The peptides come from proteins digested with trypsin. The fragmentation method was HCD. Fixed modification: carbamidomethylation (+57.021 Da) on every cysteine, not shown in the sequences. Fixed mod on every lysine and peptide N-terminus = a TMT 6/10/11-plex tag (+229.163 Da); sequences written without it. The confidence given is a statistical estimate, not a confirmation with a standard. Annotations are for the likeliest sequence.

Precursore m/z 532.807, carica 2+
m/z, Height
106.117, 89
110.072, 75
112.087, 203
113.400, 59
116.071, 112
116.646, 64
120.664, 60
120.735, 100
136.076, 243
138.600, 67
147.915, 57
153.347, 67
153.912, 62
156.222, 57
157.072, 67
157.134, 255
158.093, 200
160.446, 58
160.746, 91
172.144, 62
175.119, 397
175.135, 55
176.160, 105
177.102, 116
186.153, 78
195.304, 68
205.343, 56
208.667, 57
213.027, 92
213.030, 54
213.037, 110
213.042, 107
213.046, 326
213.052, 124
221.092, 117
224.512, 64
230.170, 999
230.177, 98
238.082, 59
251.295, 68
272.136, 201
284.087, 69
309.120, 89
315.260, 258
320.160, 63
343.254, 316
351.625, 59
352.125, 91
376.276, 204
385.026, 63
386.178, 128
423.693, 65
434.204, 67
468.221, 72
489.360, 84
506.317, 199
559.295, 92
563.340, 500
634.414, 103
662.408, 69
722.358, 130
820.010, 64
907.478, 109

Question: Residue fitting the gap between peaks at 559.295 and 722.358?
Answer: The interval measures 163.063 and matches tyrosine (Y), residue mass 163.063.

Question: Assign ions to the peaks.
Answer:
y1 +R	175.119
y5	559.295
y6 +Y	722.358
b1 +L	343.254
b2 +Y	506.317
b3 +G	563.340
b4 +V	662.408
y1-NH3	158.093
y2-NH3	272.136
y3-NH3	386.178
a1	315.260
a4	634.414
internal-YGV	320.160
internal-YGVN	434.204
immonium R-NH3	112.087
immonium Y	136.076
whole tag	230.170

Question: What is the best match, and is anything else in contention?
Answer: LYGVNNR
Reliability: 0.95

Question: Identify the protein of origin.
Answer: BTB-protein-VII, isoform G (BtbVII, B7Z045), residues 586 to 592.

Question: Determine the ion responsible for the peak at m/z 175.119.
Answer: Identity of m/z 175.119: y1 - the last residue (R), charge 1+.

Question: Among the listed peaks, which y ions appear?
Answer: y1, y5 and y6.